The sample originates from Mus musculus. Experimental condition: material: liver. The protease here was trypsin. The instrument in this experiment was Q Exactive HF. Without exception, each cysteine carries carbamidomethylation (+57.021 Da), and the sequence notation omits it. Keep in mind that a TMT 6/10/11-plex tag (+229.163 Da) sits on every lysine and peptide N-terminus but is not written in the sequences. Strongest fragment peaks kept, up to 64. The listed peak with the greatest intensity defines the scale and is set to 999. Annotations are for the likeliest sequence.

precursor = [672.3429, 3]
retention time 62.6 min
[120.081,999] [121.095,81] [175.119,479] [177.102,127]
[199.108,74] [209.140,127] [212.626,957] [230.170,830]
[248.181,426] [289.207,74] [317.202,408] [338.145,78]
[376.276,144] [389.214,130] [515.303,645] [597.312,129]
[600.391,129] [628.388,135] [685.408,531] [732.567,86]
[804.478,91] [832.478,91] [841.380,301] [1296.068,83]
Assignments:
175.119 y(1)
389.214 y(3)
597.312 y(5)
841.380 y(7)
317.202 b(1)
515.303 b(3)
628.388 b(4)
685.408 b(5)
832.478 b(6)
289.207 a(1)
600.391 a(4)
804.478 a(6)
199.108 internal PT
338.145 internal EAH
120.081 imm(F)
230.170 tag ion
Hits:
- SPTIGFDNLDEAHVDR (prob. 80%)
- SPTIGFNNLDEAHVDR selected as M+1 (prob. 10%)
The evidence is split between these peptides.
Measured neutral mass: 2014.007 Da